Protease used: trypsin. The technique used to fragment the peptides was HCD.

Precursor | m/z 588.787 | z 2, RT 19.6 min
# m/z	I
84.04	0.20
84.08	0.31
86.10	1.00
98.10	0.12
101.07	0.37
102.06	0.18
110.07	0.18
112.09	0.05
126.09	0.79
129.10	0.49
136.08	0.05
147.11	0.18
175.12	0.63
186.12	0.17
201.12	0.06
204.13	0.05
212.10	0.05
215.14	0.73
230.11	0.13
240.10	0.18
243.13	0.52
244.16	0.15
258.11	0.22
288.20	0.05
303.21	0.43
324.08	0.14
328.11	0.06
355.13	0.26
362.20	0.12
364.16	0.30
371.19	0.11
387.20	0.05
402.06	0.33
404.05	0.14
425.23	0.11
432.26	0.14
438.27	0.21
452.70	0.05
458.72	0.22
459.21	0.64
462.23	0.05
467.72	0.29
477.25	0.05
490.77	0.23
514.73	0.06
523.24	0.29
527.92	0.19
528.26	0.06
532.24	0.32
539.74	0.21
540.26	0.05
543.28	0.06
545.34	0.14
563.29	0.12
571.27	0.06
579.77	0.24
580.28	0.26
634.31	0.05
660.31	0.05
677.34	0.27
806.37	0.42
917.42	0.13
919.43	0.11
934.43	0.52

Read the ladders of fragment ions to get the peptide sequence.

A neutral mass of 1175.559 Da follows from the precursor at m/z 588.787 with charge 2+.

The y-ion series, read from the C-terminus, with a start of 19.018 (water plus a proton):
y1 175.12: +156.10 = R
y2 303.21: +128.09 = K
y3 432.26: +129.05 = E
y4 563.29: +131.03 = M
y5 677.34: +114.05 = N
y6 806.37: +129.03 = E
y7 934.43: +128.06 = Q
From: last y ion; to: whole peptide (MH+); difference: 242.14 = a gap consistent with E + L/I, or K + N

b series | from N-terminus | start H+ (1.007):
b2 243.13: +242.12 = a gap consistent with E + L/I, or K + N
b3 371.19: +128.06 = Q

These steps get as far as [242.12]QENMEKR, leaving the gaps open.

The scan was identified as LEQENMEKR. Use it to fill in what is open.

242.12: LE, 242.127 by calculation
Peptide mass: 1175.560 Da (calculated).

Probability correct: 99%
Assignments: 86.10 is imm L/I, 215.14 is a2, 459.21 is y7-NH3^2+, 175.12 is y1, 934.43 is y7, 243.13 is b2, 303.21 is y2, 806.37 is y6, 101.07 is imm Q, 532.24 is y8^2+, 84.08 is imm K-NH3, 467.72 is y7^2+, 523.24 is y8-H2O^2+, 677.34 is y5, 580.28 is precursor-NH3^2+, 258.11 is EQ internal, 458.72 is y7-H2O^2+, 84.04 is imm E-H2O, 102.06 is imm E, 240.10 is EQ-H2O internal, 432.26 is y3, 230.11 is EQ-CO internal, 917.42 is y7-NH3, 563.29 is y4, 371.19 is b3, 660.31 is y5-NH3, 112.09 is imm R-NH3